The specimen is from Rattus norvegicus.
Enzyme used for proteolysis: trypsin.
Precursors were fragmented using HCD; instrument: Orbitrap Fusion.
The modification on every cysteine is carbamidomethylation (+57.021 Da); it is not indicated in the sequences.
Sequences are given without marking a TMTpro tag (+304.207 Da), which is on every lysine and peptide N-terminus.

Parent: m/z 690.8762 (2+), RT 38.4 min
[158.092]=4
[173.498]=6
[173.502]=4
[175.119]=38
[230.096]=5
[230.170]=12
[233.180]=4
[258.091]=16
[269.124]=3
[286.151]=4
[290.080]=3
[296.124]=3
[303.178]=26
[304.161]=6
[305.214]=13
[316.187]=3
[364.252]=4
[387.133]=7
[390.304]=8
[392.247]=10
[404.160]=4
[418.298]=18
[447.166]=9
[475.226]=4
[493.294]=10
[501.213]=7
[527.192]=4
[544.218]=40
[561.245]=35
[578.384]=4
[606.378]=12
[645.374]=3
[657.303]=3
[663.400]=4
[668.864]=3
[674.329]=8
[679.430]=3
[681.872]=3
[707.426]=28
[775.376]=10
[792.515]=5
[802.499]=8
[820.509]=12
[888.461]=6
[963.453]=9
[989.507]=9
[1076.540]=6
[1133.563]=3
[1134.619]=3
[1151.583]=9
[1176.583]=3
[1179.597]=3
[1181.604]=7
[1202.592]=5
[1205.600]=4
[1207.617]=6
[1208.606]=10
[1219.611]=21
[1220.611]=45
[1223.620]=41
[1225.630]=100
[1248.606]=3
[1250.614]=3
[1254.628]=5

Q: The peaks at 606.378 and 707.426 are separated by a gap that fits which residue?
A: They sit 101.048 apart, and that matches threonine (T) (residue mass 101.048).

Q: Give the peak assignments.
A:
175.119	y1 +R
304.161	y2 +E
561.245	y4 +PC
674.329	y5 +I
775.376	y6 +T
888.461	y7 +I
989.507	y8 +T
392.247	b1 +S
493.294	b2 +T
606.378	b3 +I
707.426	b4 +T
820.509	b5 +I
158.092	y1-NH3
286.151	y2-H2O
447.166	y3-NH3
544.218	y4-NH3
657.303	y5-NH3
802.499	b5-H2O
364.252	a1
578.384	a3
679.430	a4
792.515	a5
681.872	precursor-H2O^2+
316.187	internal TIT
387.133	internal PCE
305.214	intact tag

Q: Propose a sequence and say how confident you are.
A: STITIPCER, probability 99%

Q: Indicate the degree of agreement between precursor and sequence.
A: The calculated m/z is 690.8774, so the error is -1.8 ppm.

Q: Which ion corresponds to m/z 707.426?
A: That peak, m/z 707.426, is b4: the first 4 residues (STIT), charge 1+.

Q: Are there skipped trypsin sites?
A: It has none.